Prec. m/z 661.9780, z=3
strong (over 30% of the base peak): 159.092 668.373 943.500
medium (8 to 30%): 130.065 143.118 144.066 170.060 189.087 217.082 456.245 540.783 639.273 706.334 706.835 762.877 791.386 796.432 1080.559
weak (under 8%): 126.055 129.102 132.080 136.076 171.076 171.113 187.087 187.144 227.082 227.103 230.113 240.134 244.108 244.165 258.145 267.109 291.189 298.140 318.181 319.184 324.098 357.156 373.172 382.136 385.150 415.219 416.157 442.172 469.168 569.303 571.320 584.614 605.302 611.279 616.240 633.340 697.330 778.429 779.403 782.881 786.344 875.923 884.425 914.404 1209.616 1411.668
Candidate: DTWGLSDEHFQPRPEAV, high
Formula: C88H126N24O29; Share of listed intensity explained: 69%; Bond coverage: 11 of 16; From protein: Cartilage-associated protein (CRTAP, O75718); Residues: 343-359; Organism: Homo sapiens; Precursor neutral mass: 1982.912 Da
Fragment matches: 159.092 immonium W; 171.113 y2-H2O; 189.087 a2; 217.082 b2; 227.103 internal-PE; 240.134 internal-GLS-H2O; 244.108 internal-WG; 258.145 internal-GLS; 267.109 internal-EH; 298.140 internal-PEA; 373.172 internal-GLSD; 382.136 internal-DEH; 385.150 b3-H2O; 415.219 y4; 442.172 b4-H2O; 469.168 internal-SDEH; 540.783 y9++; 571.320 y5; 605.302 y10++; 668.373 y6; 697.330 y12-H2O++; 706.334 y12++; 706.835 y12++ isotope; 762.877 y13++; 779.403 y7-NH3; 782.881 y14-NH3++; 791.386 y14++; 796.432 y7; 884.425 y15++; 943.500 y8; 1080.559 y9; 1411.668 y12

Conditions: The sample is from Homo sapiens. Experimental condition: clinical group: histologically normal; time: adult; material: monocytes; extract: basic reversed-phase peptide fractionation; method: basic reversed-phase fractionation, LTQ Orbitrap Elite; fraction: 16. Precursors were fragmented using HCD.